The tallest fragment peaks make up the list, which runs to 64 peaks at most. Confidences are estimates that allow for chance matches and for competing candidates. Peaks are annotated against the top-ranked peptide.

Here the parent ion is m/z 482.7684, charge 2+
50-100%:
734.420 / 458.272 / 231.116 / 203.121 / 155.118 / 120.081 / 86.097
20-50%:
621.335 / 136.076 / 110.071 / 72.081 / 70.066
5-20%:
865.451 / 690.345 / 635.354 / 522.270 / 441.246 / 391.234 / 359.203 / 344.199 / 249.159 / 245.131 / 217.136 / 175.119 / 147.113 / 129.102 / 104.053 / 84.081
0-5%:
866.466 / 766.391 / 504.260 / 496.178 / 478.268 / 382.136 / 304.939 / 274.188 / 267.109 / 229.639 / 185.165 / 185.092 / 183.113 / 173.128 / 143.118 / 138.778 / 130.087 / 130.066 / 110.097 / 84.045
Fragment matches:
y2 +RV: 274.19
y4 +PS: 458.27
y4++: 229.64
y5 +Y: 621.34
y6 +L: 734.42
y7 +M: 865.45
b2 +VM: 231.12
b3 +L: 344.20
y4-NH3: 441.25
y6-NH3++: 359.20
a2: 203.12
int(PS): 185.09
int(ML-CO): 217.14
int(ML): 245.13
Imm-P: 70.07
Imm-V: 72.08
Imm-L/I: 86.10
Imm-M: 104.05
Imm-Y: 136.08
Match: VMLYPSRV (secure)
Modifications: none
Formula: C44H73N11O11S
Calculated monoisotopic mass: 963.5212 Da
Precursor error: +1.1 ppm
Share of listed intensity explained: 61%
Backbone bonds with an ion: 5 of 7
Order not shown by the fragments: P5-S6, R7-V8

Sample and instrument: This one is from Dreissena polymorpha. Cleavage enzyme: trypsin. Measured on Q Exactive HF.